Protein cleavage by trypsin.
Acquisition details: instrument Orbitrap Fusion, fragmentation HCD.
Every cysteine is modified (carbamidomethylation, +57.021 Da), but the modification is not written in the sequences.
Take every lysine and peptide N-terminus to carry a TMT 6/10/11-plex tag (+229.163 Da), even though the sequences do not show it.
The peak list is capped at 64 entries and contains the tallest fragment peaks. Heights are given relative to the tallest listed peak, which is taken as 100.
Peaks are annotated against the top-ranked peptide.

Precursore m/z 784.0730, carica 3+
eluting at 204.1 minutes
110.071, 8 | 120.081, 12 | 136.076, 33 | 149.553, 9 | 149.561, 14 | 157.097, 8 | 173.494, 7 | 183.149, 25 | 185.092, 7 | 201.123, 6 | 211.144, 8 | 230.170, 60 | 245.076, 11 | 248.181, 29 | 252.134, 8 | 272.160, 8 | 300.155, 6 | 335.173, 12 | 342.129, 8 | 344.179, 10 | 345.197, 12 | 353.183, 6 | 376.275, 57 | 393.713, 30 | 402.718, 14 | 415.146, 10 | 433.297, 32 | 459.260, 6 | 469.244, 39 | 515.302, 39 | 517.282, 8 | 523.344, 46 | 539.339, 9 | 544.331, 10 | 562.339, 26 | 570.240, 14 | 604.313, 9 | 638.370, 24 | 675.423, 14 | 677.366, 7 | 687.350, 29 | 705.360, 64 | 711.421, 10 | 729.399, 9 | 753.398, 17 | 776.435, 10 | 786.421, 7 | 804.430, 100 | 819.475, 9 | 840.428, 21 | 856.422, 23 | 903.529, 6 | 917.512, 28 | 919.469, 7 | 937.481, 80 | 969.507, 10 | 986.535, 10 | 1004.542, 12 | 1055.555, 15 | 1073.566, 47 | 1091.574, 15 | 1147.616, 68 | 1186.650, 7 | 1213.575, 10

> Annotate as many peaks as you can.
y1	376.28
y2	433.30
y3	562.34
y4	675.42
y6	903.53
b1	345.20
b3	515.30
b6	856.42
b7	969.51
b9	1213.58
y3-H2O	544.33
internal AVE	300.16
internal PED	342.13
internal PEDID	570.24
immonium Y	136.08
cleaved tag	230.17

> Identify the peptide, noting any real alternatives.
N[Deamidated]AVPEDIDEYAVEIEGK
Assignment confidence: secure
Next best: none in contention

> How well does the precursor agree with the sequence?
The theoretical value, m/z 784.0737, yields a relative error of -0.9 ppm.

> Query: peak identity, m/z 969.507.
The peak at m/z 969.507 is b7: the first 7 residues (NAVPEDI), charge 1+.

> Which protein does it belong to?
Titin (A0A480SN35), residues 6143 to 6159 (shared; other genes: 18).

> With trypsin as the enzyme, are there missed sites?
Zero missed sites.